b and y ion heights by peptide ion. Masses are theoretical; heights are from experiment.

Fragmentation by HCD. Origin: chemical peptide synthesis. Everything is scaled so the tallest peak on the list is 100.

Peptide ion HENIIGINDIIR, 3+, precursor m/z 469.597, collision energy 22
-----
494.2358[100] = b4
800.4625[81] = y7
630.3569[66] = y5
664.3413[58] = b6
516.3140[19] = y4
607.3198[18] = b5
381.1517[13] = b3
401.2871[12] = y3
332.6743[9] = b6++
777.4254[9] = b7
304.1635[8] = b5++
288.2030[7] = y2
315.6821[6] = y5++
743.4410[6] = y6
175.1190[5] = y1
372.2242[5] = y6++
400.7349[4] = y7++
457.2769[4] = y8++
267.1088[3] = b2
389.2163[2] = b7++
446.2378[2] = b8++
913.5466[2] = y8
1006.4952[2] = b9
-----

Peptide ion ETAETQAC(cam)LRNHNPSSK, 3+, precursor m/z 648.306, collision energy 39
-----
418.2296[100] = y4
234.1448[31] = y2
756.8704[31] = y13++
642.3173[27] = y11++
532.2725[24] = y5
147.1128[22] = y1
302.1347[15] = b3
606.7988[14] = y10++
706.3466[14] = y12++
321.1768[13] = y3
856.9103[12] = y15++
1283.6273[11] = y11
231.0975[10] = b2
821.3917[10] = y14++
1212.5902[9] = y10
669.3315[7] = y6
939.4755[7] = y8
-----

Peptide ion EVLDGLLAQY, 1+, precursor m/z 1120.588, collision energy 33
-----
627.3348[100] = b6
514.2507[85] = b5
229.1183[33] = b2
740.4189[31] = b7
310.1397[26] = y2
342.2024[20] = b3
811.4560[18] = b8
457.2293[14] = b4
381.1768[7] = y3
494.2609[6] = y4
939.5146[3] = b9
182.0812[2] = y1
892.4775[2] = y8
-----

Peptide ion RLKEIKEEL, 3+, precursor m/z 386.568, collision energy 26
-----
513.8007[100] = b8++
132.1019[41] = y1
398.2874[31] = b3
270.1924[25] = b2
264.1686[24] = b4++
449.2794[24] = b7++
518.2820[23] = y4
631.3661[19] = y5
527.3300[17] = b4
384.7581[15] = b6++
640.4141[10] = b5
320.7107[8] = b5++
760.4087[7] = y6
768.5090[5] = b6
390.1871[2] = y3
199.6473[1] = b3++
-----

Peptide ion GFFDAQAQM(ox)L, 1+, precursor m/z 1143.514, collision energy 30
-----
279.1373[100] = y2
538.2296[58] = b5
737.3253[49] = b7
407.1959[34] = y3
467.1925[32] = b4
666.2882[28] = b6
205.0972[22] = b2
478.2330[22] = y4
865.3839[21] = b8
606.2916[15] = y5
352.1656[11] = b3
-----

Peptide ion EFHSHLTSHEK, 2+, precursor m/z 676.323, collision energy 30
-----
538.2676[100] = y9++
938.4690[89] = y8
414.1772[62] = b3
851.4370[51] = y7
603.2703[45] = b10++
147.1128[38] = y1
611.8018[36] = y10++
714.3781[35] = y6
601.2940[28] = y5
852.3999[28] = b7
939.4319[24] = b8
500.2463[21] = y4
413.2143[20] = y3
276.1554[11] = y2
1076.4908[11] = b9
638.2681[10] = b5
751.3522[10] = b6
501.2092[9] = b4
-----